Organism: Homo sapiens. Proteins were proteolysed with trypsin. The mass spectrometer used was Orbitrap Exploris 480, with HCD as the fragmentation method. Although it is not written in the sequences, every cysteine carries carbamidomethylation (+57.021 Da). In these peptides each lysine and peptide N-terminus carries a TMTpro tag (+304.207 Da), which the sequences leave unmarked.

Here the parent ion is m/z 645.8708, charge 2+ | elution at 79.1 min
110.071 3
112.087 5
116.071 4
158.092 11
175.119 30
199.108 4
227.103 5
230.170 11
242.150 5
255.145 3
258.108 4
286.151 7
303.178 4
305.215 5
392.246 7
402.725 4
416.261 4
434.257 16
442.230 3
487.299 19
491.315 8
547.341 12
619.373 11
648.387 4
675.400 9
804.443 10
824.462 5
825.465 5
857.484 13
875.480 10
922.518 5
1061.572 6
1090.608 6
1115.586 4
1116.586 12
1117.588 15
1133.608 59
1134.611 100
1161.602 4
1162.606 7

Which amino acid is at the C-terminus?
It is arginine (R).

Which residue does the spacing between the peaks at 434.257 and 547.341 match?
The observed gap, 113.084, agrees with the residue mass of leucine or isoleucine (L/I), 113.084.

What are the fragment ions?
175.119 (y1); 487.299 (y5); 434.257 (b1); 857.484 (y8); 547.341 (b2); 158.092 (y1-NH3); 804.443 (b4); 875.480 (b5); 675.400 (b3); 286.151 (y3-NH3); 305.215 (cleaved tag); 242.150 (ALG internal); 112.087 (imm. R-NH3); 416.261 (y4); 303.178 (y3); 442.230 (LQEA internal)

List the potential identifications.
ELQEALGAR
Match probability: 0.99

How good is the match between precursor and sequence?
Calculated m/z: 645.8705; error: +0.5 ppm.